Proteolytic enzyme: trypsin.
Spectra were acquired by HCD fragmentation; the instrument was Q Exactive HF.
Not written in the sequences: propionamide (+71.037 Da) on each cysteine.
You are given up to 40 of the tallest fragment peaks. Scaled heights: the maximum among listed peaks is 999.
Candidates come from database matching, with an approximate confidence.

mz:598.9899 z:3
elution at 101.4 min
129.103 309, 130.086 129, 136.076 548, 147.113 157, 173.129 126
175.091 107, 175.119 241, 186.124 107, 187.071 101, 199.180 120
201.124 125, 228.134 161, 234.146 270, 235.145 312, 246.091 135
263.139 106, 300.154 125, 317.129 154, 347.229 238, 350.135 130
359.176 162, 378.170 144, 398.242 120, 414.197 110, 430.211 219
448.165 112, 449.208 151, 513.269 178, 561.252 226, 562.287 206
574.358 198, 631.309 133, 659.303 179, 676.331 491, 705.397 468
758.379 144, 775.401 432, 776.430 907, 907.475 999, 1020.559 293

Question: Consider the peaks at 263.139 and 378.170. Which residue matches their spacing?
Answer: Observed difference: 115.031. Matching residue: aspartate (D). Residue mass: 115.027.

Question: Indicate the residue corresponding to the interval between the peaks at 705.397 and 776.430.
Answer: The spacing of 71.033 matches alanine (A), whose residue mass is 71.037.

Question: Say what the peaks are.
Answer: 147.113 = y1 +K; 234.146 = y2 +S; 347.229 = y3 +I; 574.358 = y5 +NI; 705.397 = y6 +M; 776.430 = y7 +A; 907.475 = y8 +M; 1020.559 = y9 +L; 263.139 = b2 +VY; 378.170 = b3 +D; 449.208 = b4 +A; 562.287 = b5 +L; 676.331 = b6 +N; 775.401 = b7 +V; 129.103 = y1-18; 130.086 = y1-17; 659.303 = b6-17; 758.379 = b7-17; 235.145 = a2; 173.129 = internal IS-28; 187.071 = internal DA; 201.124 = internal IS; 228.134 = internal LN; 246.091 = internal MN; 300.154 = internal DAL; 317.129 = internal AMN; 350.135 = internal YDA; 359.176 = internal MNI; 398.242 = internal ALNV; 414.197 = internal DALN; 430.211 = internal AMNI; 136.076 = imm. Y

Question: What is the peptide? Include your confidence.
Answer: VYDALNVLMAMNIISK
How sure: very high, 99%

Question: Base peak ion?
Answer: m/z 907.475 is identified as y8, representing the last 8 residues (MAMNIISK), charge 1+.